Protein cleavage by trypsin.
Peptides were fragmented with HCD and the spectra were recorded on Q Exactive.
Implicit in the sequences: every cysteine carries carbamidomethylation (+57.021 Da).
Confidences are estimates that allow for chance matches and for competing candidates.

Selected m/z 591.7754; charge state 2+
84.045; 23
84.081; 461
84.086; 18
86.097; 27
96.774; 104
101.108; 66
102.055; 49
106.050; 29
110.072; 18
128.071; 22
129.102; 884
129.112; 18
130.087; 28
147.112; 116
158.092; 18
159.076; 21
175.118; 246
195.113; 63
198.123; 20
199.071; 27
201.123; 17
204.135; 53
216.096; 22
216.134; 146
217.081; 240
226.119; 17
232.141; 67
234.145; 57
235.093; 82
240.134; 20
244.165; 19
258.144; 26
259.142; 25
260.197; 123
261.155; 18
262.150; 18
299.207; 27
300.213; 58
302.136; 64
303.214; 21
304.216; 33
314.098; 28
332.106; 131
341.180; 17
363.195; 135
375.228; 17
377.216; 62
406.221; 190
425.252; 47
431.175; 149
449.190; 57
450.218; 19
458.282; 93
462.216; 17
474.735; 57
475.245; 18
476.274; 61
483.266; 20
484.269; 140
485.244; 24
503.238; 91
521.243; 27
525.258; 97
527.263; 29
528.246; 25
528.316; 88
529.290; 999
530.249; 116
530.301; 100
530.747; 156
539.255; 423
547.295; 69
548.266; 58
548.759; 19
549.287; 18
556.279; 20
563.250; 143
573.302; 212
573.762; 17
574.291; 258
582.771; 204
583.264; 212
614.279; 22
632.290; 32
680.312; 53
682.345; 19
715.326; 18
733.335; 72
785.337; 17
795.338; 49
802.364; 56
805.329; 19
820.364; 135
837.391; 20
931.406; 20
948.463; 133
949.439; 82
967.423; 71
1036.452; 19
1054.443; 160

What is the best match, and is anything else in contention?
1. KSATDETSKES (confidence 99%)

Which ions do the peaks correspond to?
84.045 [imm(E-H2O)], 84.081 [imm(K-NH3)], 101.108 [a1], 102.055 [imm(E)], 106.050 [y1], 198.123 [b2-H2O], 216.134 [b2], 217.081 [y2-H2O], 235.093 [y2], 450.218 [y4], 474.735 [b9++], 503.238 [b5], 530.249 [b10-H2O++], 530.747 [b10-NH3++], 539.255 [b10++], 582.771 [prec-H2O++], 583.264 [prec-NH3++], 614.279 [b6-H2O], 632.290 [b6], 680.312 [y6], 715.326 [b7-H2O], 733.335 [b7], 795.338 [y7], 802.364 [b8-H2O], 820.364 [b8], 948.463 [b9], 967.423 [y9], 1036.452 [y10-H2O], 1054.443 [y10]

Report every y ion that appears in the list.
y1, y2, y4, y6, y7, y9 and y10.

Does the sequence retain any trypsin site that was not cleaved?
After K1 and K9; 2 in total.

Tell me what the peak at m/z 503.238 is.
m/z 503.238 is due to b5, that is, the first 5 residues (KSATD), charge 1+.

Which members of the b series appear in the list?
b2, b5, b6, b7, b8, b9 and b10.